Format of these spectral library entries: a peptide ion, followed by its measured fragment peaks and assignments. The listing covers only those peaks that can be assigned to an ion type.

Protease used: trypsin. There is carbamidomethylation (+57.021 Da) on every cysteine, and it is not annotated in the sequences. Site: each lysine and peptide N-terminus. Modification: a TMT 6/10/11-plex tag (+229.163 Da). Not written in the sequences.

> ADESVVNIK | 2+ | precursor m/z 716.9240
  230.171  100.0 intact tag
  301.205  3.6 b(1)
  376.278  7.1 y(1)
  416.237  13.3 b(2)
  489.354  22.4 y(2)
  517.281  13.6 a(3)
  545.276  25.1 b(3)
  603.401  39.6 y(3)
  632.309  26.7 b(4)
  702.466  34.7 y(4)
  703.378  8.0 a(5)
  707.914  17.5 parent-H2O++
  708.404  21.4 parent-NH3++
  708.907  29.2 parent-NH3++ isotope
  713.360  4.2 b(5)-H2O
  731.377  46.0 b(5)
  801.535  11.7 y(5)
  830.445  57.1 b(6)
  888.571  13.2 y(6)
  944.485  6.1 b(7)
  1017.611  22.1 y(7)
  1057.573  16.1 b(8)
  1132.637  13.1 y(8)
Estimated confidence: near certain

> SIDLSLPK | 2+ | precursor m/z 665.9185
  230.170  100.0 intact tag
  317.200  10.0 b(1)
  402.291  23.9 a(2)
  473.327  62.3 y(2)
  545.306  49.4 b(3)
  586.416  9.9 y(3)
  656.922  7.5 parent-H2O++
  657.416  23.7 parent-NH3++
  658.395  24.2 b(4)
  673.438  35.5 y(4)
  745.429  50.7 b(5)
  786.527  36.1 y(5)
  840.506  9.5 b(6)-H2O
  858.509  71.2 b(6)
Estimated confidence: near certain